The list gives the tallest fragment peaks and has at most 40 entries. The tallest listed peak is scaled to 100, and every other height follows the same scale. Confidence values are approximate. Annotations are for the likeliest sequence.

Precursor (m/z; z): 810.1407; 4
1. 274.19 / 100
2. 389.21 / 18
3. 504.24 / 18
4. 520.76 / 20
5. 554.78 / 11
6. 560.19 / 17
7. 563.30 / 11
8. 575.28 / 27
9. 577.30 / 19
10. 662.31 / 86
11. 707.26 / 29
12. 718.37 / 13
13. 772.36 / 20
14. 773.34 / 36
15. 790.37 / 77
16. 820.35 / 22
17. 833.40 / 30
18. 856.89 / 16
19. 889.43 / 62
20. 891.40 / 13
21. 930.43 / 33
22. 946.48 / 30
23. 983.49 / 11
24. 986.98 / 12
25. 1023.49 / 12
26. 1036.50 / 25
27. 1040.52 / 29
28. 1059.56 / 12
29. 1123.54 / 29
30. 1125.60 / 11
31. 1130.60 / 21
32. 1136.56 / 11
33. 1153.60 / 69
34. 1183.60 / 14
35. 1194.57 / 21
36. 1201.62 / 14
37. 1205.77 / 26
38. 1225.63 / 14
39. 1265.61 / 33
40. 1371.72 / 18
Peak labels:
y2 274.19
y3 389.21
y4 504.24
b9^2 520.76
internal PMGC[Carbamidomethyl]N 560.19
y5 575.28
b10^2 577.30
y6 662.31
internal PMGC[Carbamidomethyl]NF 707.26
y7-H2O 772.36
y7-NH3 773.34
y7 790.37
b15^2 856.89
y8 889.43
b16^2 930.43
b8 983.49
b17^2 986.98
b9-NH3 1023.49
y9 1036.50
b9 1040.52
y10 1123.54
a10 1125.60
b10-NH3 1136.56
b10 1153.60
y11 1194.57
y12 1265.61
Candidate peptides:
  DKHDILNFGIPMGC[Carbamidomethyl]NFIAASFVQSADDVR (0.99)
Error: -1.4 ppm
Intensity explained: 77%
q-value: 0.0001
Taxon: Toxoplasma gondii
Order not fixed by the main ion series: D1-F8, P11-N15, V28-R29
Probable co-eluting peptide: KLMQLLEEDTVAILDSQLNEK [z=3] - y6 718.37, y7 833.40, y8 946.48, y10 1130.60, b10 1201.62, b12 1371.72

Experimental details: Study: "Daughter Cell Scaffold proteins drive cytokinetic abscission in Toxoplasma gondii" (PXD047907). Species: Toxoplasma gondii GT1. Recorded for this sample: material: tachyzoites. For digestion, trypsin was used. Note that the instrument was Q Exactive.